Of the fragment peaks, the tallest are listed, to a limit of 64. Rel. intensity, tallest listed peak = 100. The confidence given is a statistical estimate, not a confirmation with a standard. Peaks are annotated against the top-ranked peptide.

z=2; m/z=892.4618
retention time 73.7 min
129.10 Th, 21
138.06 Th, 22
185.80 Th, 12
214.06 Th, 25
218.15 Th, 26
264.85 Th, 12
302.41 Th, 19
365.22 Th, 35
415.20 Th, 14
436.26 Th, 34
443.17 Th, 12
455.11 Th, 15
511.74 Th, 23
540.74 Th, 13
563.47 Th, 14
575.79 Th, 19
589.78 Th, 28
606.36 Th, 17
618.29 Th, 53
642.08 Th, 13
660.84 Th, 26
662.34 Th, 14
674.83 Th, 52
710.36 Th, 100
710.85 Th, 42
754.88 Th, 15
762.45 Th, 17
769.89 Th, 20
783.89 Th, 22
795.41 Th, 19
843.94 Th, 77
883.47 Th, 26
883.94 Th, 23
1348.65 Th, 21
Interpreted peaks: {"218.15": "y2 +AK", "365.22": "y3 +F", "436.26": "y4 +A", "606.36": "y6 +GL", "762.45": "y8 +GV", "795.41": "y16²⁺", "843.94": "y17²⁺ +P", "415.20": "b4", "511.74": "b10²⁺", "589.78": "b12²⁺ +GV", "618.29": "b13²⁺ +G", "1348.65": "b14 +L", "674.83": "b14²⁺", "710.36": "b15²⁺ +A", "783.89": "b16²⁺ +F", "129.10": "y1-H2O", "883.94": "precursor-NH3²⁺"}
Possible sequences:
#1 PPGYSGPTHQGVGLAFAK, probability 0.99
Formula: C82H122N22O23; Calculated monoisotopic mass: 1782.9053 Da; Precursor error: +2.1 ppm; Bond coverage: 9 of 17; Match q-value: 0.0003; Order not fixed by the main ion series: G3-Y4, S5-Q10, G11-V12, A17-K18

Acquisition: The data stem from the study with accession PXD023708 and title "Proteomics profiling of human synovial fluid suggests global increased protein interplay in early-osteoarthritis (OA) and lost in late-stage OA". The sample comes from Homo sapiens. Sample conditions: material: synovial fluid; clinical group: knee osteoarthritis. The proteins had been digested by trypsin. Spectra from Q Exactive HF-X, fragmentation method HCD.